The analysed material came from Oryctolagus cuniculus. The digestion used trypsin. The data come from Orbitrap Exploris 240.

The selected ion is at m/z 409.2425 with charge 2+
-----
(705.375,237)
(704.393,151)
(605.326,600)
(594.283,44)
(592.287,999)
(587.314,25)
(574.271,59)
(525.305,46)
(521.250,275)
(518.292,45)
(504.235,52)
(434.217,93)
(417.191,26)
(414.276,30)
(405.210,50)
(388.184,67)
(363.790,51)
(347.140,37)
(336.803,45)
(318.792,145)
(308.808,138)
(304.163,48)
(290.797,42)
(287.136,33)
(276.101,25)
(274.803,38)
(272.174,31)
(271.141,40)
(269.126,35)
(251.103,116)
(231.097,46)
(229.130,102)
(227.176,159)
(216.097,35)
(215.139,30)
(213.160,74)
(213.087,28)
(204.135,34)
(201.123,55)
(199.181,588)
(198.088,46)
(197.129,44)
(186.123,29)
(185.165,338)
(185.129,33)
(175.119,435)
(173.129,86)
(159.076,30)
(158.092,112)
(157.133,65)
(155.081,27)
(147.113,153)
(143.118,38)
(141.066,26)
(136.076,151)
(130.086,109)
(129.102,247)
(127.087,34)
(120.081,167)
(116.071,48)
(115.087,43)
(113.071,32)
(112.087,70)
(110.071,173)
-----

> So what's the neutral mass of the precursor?
816.470 Da, obtained as 2 × (m/z − 1.00728).

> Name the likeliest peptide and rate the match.
IVSITER, fairly confident

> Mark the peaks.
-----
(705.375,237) ?
(704.393,151) y6
(605.326,600) y5
(594.283,44) ?
(592.287,999) ?
(587.314,25) y5-H2O
(574.271,59) ?
(525.305,46) ?
(521.250,275) ?
(518.292,45) y4
(504.235,52) ?
(434.217,93) ?
(417.191,26) ?
(414.276,30) ?
(405.210,50) y3
(388.184,67) y3-NH3
(363.790,51) ?
(347.140,37) ?
(336.803,45) ?
(318.792,145) ?
(308.808,138) ?
(304.163,48) y2
(290.797,42) ?
(287.136,33) y2-NH3
(276.101,25) ?
(274.803,38) ?
(272.174,31) ?
(271.141,40) ?
(269.126,35) ?
(251.103,116) ?
(231.097,46) ?
(229.130,102) ?
(227.176,159) ?
(216.097,35) ?
(215.139,30) ?
(213.160,74) b2
(213.087,28) ?
(204.135,34) ?
(201.123,55) ?
(199.181,588) ?
(198.088,46) ?
(197.129,44) ?
(186.123,29) ?
(185.165,338) a2
(185.129,33) ?
(175.119,435) y1
(173.129,86) ?
(159.076,30) ?
(158.092,112) y1-NH3
(157.133,65) ?
(155.081,27) ?
(147.113,153) ?
(143.118,38) ?
(141.066,26) ?
(136.076,151) ?
(130.086,109) ?
(129.102,247) ?
(127.087,34) ?
(120.081,167) ?
(116.071,48) ?
(115.087,43) ?
(113.071,32) ?
(112.087,70) Imm-R-NH3
(110.071,173) ?
-----

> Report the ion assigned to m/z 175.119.
What appears at m/z 175.119 is y1, namely the last residue (R), charge 1+.

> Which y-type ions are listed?
y1, y2, y3, y4, y5 and y6.